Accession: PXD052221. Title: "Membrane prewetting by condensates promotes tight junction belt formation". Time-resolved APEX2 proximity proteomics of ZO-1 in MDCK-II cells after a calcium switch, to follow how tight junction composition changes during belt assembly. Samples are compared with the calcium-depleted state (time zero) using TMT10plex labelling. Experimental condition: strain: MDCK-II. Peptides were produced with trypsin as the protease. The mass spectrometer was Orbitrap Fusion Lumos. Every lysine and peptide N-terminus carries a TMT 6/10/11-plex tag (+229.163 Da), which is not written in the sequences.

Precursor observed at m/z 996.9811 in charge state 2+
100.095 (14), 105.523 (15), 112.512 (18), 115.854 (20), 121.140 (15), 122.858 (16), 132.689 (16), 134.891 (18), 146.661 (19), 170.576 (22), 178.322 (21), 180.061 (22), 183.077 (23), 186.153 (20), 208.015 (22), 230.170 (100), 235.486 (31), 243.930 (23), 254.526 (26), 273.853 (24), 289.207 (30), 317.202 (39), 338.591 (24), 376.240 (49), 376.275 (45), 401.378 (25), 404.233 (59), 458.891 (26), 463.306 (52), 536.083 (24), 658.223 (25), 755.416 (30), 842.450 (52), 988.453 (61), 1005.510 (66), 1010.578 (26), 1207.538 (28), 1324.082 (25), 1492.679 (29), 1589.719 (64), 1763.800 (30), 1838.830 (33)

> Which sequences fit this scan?
SSPGGGGGSDYSYESK, very high, 99%

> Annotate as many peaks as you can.
mz,ion
376.275,y1
463.306,y2
755.416,y4
842.450,y5
1005.510,y6
1492.679,y13
1589.719,y14
317.202,b1
404.233,b2
988.453,b10
289.207,a1
376.240,a2
230.170,cleaved tag

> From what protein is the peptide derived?
Interleukin enhancer binding factor 3 (ILF3, A0A8C0Z167), residues 796 to 811.

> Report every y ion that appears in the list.
y1, y2, y4, y5, y6, y13 and y14.

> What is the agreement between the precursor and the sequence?
Theoretical m/z 996.9812; mass error -0.1 ppm.